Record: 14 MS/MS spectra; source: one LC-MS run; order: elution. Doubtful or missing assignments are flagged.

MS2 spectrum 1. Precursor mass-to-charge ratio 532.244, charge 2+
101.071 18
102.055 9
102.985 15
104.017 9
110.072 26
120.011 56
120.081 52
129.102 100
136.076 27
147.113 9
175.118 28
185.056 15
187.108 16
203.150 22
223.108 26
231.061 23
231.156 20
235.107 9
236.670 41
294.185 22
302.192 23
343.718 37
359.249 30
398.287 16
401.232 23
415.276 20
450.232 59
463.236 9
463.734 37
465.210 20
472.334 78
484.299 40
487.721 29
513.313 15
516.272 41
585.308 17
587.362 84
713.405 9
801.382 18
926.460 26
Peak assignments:
- y1, 175.118
- y5, 585.308
- y7, 801.382
- a2, 235.107
- imm(Q), 101.071
- imm(E), 102.055
- imm(F), 120.081
Leading candidate: FDSEAQNPR
Confidence: probable
Monoisotopic mass: 1062.4730 Da
Bond coverage: 3 of 8
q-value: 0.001

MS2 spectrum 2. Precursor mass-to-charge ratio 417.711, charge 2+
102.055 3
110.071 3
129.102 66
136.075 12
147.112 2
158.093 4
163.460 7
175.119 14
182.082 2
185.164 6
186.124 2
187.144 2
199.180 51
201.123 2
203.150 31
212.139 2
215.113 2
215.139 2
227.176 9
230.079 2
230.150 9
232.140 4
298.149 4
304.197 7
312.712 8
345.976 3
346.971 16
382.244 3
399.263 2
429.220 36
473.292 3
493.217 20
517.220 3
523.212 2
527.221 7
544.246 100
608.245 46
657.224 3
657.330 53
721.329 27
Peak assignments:
- y1, 175.119
- y2, 232.140
- y4, 493.217
- y5, 608.245
- y6, 721.329
- b2, 227.176
- y1-NH3, 158.093
- y2-NH3, 215.113
- y4-CH4SO, 429.220
- y5-CH4SO, 544.246
- y6-CH4SO, 657.330
- a2, 199.180
Leading candidate: ILDNM[+15.9949]GR
Confidence: confident
Monoisotopic mass: 833.4065 Da
Bond coverage: 5 of 6
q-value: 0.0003

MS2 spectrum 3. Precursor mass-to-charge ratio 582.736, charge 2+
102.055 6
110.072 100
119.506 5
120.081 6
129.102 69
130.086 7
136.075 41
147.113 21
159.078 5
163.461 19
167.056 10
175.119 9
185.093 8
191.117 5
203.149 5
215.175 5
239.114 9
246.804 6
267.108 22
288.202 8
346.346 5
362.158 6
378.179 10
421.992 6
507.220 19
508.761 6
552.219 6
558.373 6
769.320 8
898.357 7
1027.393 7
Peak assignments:
- y1, 147.113
- y3, 378.179
- y4, 507.220
- y6, 769.320
- y7, 898.357
- y8, 1027.393
- b2, 267.108
- y1-H2O, 129.102
- y1-NH3, 130.086
- a2, 239.114
- imm(E), 102.055
- imm(H), 110.072
- imm(F), 120.081
Leading candidate: HEEFDEGC[+71.0371]K
Confidence: probable

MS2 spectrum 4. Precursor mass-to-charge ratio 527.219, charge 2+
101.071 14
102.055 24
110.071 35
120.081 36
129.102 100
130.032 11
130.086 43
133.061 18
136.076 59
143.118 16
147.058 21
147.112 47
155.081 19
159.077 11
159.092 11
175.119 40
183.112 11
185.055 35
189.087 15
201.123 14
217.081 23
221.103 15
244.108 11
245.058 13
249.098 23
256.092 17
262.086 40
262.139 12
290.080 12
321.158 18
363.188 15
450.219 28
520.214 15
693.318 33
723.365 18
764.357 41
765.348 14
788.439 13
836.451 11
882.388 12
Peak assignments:
- y1, 147.112
- y2, 262.139
- y3, 363.188
- y4, 450.219
- y6, 693.318
- y7, 764.357
- b2, 290.080
- y1-H2O, 129.102
- y1-NH3, 130.086
- a2, 262.086
- imm(W), 159.092
Leading candidate: DC[+71.0371]AGWSTDK
Confidence: probable

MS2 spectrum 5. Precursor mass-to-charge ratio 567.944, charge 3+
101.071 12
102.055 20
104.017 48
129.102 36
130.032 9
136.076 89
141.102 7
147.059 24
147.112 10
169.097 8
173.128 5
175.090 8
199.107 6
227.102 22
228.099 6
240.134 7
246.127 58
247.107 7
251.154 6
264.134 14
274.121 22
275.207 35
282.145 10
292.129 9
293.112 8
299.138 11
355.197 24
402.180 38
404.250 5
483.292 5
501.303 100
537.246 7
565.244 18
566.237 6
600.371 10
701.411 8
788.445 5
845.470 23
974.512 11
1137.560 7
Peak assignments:
- y1, 147.112
- y2, 275.207
- y3, 404.250
- y4, 501.303
- y4^2+, 251.154
- y5, 600.371
- y6, 701.411
- y7, 788.445
- y8, 845.470
- y9, 974.512
- b2, 274.121
- b3, 402.180
- b4, 565.244
- y1-H2O, 129.102
- y4-H2O, 483.292
- a1, 147.059
- a2, 246.127
- a4, 537.246
- int. PE-CO, 199.107
- int. PE, 227.102
- int. QY-CO, 264.134
- int. QY, 292.129
- int. YE, 293.112
- int. PEK, 355.197
- imm(Q), 101.071
- imm(E), 102.055
- imm(Y), 136.076
Leading candidate: C[+71.0371]VQYYEGSTVPEKK
Confidence: probable

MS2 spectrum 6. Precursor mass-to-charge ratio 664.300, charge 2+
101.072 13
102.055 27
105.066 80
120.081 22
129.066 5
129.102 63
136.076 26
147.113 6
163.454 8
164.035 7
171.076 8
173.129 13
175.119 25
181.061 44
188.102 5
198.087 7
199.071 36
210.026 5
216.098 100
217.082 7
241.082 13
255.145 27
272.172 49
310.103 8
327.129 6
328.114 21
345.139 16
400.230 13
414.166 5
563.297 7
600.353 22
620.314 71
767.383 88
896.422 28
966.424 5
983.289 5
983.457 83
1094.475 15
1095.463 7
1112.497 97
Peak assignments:
- y1, 175.119
- y2, 272.172
- y3, 400.230
- y4, 563.297
- y5, 620.314
- y6, 767.383
- y7, 896.422
- y8, 983.457
- y9, 1112.497
- b2, 216.098
- b3, 345.139
- y2-NH3, 255.145
- y8-NH3, 966.424
- b2-H2O, 198.087
- b2-NH3, 199.071
- b3-H2O, 327.129
- b3-NH3, 328.114
- a2, 188.102
- int. ES, 217.082
- imm(Q), 101.072
- imm(E), 102.055
- imm(F), 120.081
- imm(Y), 136.076
Leading candidate: SQESEFGYQPR
Confidence: confident
Monoisotopic mass: 1326.5840 Da
Bond coverage: 9 of 10
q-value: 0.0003

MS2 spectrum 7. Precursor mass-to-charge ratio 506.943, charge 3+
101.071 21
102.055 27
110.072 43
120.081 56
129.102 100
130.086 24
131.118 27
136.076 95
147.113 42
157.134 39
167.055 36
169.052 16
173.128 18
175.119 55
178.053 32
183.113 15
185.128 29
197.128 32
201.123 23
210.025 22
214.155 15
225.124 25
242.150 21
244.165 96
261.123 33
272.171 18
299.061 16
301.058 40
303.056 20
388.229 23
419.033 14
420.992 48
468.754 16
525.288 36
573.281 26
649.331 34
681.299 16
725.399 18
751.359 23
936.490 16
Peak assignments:
- y1, 175.119
- y4, 388.229
- y5, 525.288
- y7, 725.399
- y9, 936.490
- y9^2+, 468.754
- b2, 185.128
- a2, 157.134
- imm(H), 110.072
Leading candidate: LAINNGPNSLHGGVR
Confidence: probable
Monoisotopic mass: 1517.8063 Da
Bond coverage: 6 of 14
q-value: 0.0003

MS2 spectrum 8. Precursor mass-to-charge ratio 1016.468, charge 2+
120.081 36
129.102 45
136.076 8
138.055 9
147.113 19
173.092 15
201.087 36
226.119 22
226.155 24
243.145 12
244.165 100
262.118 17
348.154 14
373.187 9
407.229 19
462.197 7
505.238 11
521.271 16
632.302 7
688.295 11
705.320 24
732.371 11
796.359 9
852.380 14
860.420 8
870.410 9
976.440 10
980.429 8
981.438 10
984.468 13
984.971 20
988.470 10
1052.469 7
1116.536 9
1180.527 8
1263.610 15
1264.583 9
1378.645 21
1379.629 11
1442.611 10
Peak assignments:
- y1, 147.113
- y2, 244.165
- y3, 407.229
- y4, 521.271
- y6, 796.359
- y8, 1052.469
- y9, 1180.527
- y11, 1442.611
- b2, 201.087
- b3, 348.154
- b4, 462.197
- b6, 705.320
- b7, 852.380
- b8, 980.429
- y1-H2O, 129.102
- y2-H2O, 226.155
- y5-NH3, 632.302
- y7-CH4SO, 860.420
- y9-CH4SO, 1116.536
- y10-CH4SO, 1263.610
- b6-NH3, 688.295
- a2, 173.092
- precursor-CH4SO^2+, 984.468
- int. NK, 243.145
- int. FN, 262.118
- int. FNKD, 505.238
- imm(F), 120.081
- imm(Y), 136.076
- b8 M+1, 981.438
- precursor-CH4SO^2+ M+1, 984.971
Leading candidate: AEFNKDFQQQM[+15.9949]QNYPK
Confidence: confident
Monoisotopic mass: 2030.9156 Da
Bond coverage: 12 of 15
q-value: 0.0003
Species: Sus scrofa

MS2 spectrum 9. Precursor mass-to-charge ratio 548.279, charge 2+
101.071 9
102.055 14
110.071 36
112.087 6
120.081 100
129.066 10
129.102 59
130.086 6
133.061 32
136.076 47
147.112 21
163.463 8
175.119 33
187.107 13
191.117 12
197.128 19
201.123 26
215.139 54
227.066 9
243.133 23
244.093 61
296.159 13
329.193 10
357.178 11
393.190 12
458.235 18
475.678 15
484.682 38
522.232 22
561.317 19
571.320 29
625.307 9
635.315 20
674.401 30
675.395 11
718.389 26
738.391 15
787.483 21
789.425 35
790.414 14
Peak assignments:
- y1, 175.119
- y3, 393.190
- y4, 522.232
- y5, 635.315
- b2, 243.133
- y3-CH4SO, 329.193
- y4-CH4SO, 458.235
- y5-CH4SO, 571.320
- y6-CH4SO, 718.389
- y7-CH4SO, 789.425
- b3-H2O, 296.159
- a1, 102.055
- a2, 215.139
- imm(R-NH3), 112.087
- imm(F), 120.081
Leading candidate: ELAFLEAM[+15.9949]R
Confidence: confident
Monoisotopic mass: 1094.5430 Da
Bond coverage: 5 of 8
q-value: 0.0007

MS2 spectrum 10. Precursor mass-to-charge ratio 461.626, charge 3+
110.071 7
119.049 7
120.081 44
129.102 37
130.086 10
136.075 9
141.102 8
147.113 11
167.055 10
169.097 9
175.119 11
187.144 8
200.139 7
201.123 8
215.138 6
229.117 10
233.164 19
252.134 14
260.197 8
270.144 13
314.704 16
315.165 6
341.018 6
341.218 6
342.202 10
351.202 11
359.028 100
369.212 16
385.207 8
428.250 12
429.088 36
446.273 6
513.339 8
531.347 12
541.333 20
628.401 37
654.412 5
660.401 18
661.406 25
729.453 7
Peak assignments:
- y1, 147.113
- y2, 260.197
- y5, 531.347
- y6, 628.401
- y6^2+, 314.704
- y7, 729.453
- b2, 200.139
- b3, 315.165
- b4, 428.250
- b5, 541.333
- b6, 654.412
- y1-H2O, 129.102
- y1-NH3, 130.086
- y5-H2O, 513.339
- int. TPA-H2O, 252.134
- int. TPA, 270.144
- int. DLI, 342.202
- int. PATV, 369.212
Leading candidate: AKDLIITPATVLK
Confidence: confident
Monoisotopic mass: 1381.8545 Da
Bond coverage: 9 of 12
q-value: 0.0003

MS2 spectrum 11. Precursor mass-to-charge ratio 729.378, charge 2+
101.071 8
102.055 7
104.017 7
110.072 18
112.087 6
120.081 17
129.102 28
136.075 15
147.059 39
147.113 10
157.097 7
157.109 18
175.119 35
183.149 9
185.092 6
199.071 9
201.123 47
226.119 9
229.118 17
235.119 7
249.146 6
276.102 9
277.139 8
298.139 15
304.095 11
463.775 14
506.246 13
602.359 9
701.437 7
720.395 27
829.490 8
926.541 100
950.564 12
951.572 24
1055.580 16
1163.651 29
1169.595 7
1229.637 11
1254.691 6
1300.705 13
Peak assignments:
- y1, 175.119
- y5, 602.359
- y6, 701.437
- y7, 829.490
- y8, 926.541
- y8^2+, 463.775
- y9, 1055.580
- y10, 1229.637
- b2, 229.118
- y1-H2O, 157.109
- a2, 201.123
- imm(Q), 101.071
- imm(E), 102.055
- imm(R-NH3), 112.087
Leading candidate: DIC[+71.0371]EPQVNSLLR
Confidence: probable

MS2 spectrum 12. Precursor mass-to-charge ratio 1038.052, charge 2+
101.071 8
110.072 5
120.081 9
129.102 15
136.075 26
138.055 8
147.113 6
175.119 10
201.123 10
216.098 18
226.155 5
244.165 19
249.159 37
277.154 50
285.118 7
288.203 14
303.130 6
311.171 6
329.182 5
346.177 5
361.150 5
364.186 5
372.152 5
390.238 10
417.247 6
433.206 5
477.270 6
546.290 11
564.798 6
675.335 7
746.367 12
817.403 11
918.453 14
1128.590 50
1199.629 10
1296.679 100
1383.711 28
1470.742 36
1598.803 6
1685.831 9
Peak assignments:
- y1, 147.113
- y2, 244.165
- b6, 675.335
- b13^2+, 746.367
- y1-H2O, 129.102
- y2-H2O, 226.155
- y12-NH3, 1383.711
- imm(F), 120.081
Leading candidate: KFLDGNELTLADC[+71.0371]NLLPK
Confidence: possible

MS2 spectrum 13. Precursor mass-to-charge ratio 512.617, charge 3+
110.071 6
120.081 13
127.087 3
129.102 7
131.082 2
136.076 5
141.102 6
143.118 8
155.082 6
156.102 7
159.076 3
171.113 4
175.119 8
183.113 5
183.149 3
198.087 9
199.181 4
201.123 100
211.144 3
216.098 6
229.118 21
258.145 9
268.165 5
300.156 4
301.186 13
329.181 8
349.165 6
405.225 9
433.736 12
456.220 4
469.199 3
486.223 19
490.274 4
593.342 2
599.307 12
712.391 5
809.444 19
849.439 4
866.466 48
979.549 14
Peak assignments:
- y1, 175.119
- y2, 349.165
- y3, 486.223
- y4, 599.307
- y5, 712.391
- y6, 809.444
- y6^2+, 405.225
- y7, 866.466
- y7^2+, 433.736
- y8, 979.549
- y8^2+, 490.274
- b2, 229.118
- b3, 300.156
- y3-NH3, 469.199
- y7-NH3, 849.439
- a2, 201.123
- int. GP-CO, 127.087
- int. AS-CO, 131.082
- int. GL-CO, 143.118
- int. GP, 155.082
- int. AS, 159.076
- int. GL, 171.113
- int. PL-CO, 183.149
- int. ASG-H2O, 198.087
- int. PL, 211.144
- int. ASG, 216.098
- int. SGL, 258.145
- int. IGP, 268.165
- int. IASG, 329.181
- imm(H), 110.071
Leading candidate: DIASGLIGPLIHC[+71.0371]R
Confidence: probable

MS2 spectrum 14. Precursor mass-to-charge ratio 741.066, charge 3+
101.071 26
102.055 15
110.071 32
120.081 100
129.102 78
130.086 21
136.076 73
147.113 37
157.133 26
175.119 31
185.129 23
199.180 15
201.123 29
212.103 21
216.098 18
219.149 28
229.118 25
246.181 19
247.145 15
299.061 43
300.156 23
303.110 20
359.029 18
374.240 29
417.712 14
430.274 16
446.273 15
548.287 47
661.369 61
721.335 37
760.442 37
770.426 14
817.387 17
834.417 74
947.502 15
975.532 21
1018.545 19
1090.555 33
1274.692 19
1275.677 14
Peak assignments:
- y1, 147.113
- y2, 246.181
- y4, 374.240
- y5, 548.287
- y6, 661.369
- y7, 760.442
- y9, 975.532
- y10, 1090.555
- y12, 1274.692
- b2, 247.145
- b7, 721.335
- b8, 834.417
- b9, 947.502
- b10, 1018.545
- y1-H2O, 129.102
- y1-NH3, 130.086
- b8-NH3, 817.387
- a2, 219.149
- int. IA-CO, 157.133
- int. IA, 185.129
- int. ID-CO, 201.123
- int. SQ, 216.098
- int. ID, 229.118
- int. AID, 300.156
- int. C[+71.0371]GA, 303.110
- imm(Q), 101.071
- imm(F), 120.081
Leading candidate: VFAM[+15.9949]AANLIAIDSQVLC[+71.0371]GAVK
Confidence: probable

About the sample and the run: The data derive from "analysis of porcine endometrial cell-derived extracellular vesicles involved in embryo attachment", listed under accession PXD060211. Sample organism: Sus scrofa domesticus. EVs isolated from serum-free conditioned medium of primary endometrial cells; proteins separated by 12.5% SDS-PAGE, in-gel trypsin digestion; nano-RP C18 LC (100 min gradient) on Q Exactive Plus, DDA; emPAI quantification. Experimental condition: strain: primary endometrial cells; material: extracellular vesicles from cell culture medium; medium: DMEM without fetal bovine serum. Proteolytic enzyme: trypsin.